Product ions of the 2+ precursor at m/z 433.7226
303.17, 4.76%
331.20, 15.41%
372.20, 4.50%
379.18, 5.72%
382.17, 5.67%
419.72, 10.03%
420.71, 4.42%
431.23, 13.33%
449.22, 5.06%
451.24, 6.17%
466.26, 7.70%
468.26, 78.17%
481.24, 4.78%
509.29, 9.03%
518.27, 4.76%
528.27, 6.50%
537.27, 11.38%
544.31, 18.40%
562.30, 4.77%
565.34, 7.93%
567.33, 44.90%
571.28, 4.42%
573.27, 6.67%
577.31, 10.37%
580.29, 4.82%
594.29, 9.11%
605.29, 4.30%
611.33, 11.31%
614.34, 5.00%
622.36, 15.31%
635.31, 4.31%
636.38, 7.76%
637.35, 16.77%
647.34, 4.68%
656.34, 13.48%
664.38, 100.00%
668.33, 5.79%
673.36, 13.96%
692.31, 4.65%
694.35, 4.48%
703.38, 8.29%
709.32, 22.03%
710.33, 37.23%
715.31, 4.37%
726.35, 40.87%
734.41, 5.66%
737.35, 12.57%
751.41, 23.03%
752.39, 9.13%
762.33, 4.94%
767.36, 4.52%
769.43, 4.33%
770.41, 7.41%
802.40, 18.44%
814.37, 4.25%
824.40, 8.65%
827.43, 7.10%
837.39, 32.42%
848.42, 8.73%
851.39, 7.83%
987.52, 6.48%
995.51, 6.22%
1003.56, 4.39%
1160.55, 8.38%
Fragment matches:
| m/z | ion |
|---|---|
| 664.38 | y6 |
| 468.26 | y4 |
| 567.33 | y5 |
| 751.41 | y7 |
| 331.20 | y3 |
| 451.24 | y4-NH3 |
| 647.34 | y6-NH3 |
| 635.31 | b6 |
Ranked matches:
  DSPVHVGR | firm, 99%
Elemental formula: C36H59N13O12; Calculated mass: 865.4406 Da; Mass error: -11.5 ppm; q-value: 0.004; Protein: Bridge-like lipid transfer protein family member 1 (BLTP1, Q2LD37); Order not fixed by the main ion series: G7-R8

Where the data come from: The sample was sourced from Homo sapiens. Sample details: material: pleural effusion cells; clinical group: epithelioid malignant pleural mesothelioma; extract: HLA class I peptides (W6/32 immunoprecipitation). The spectra come from peptides that were not subjected to protease digestion. Source instrument: Bruker Daltonics timsTOF series.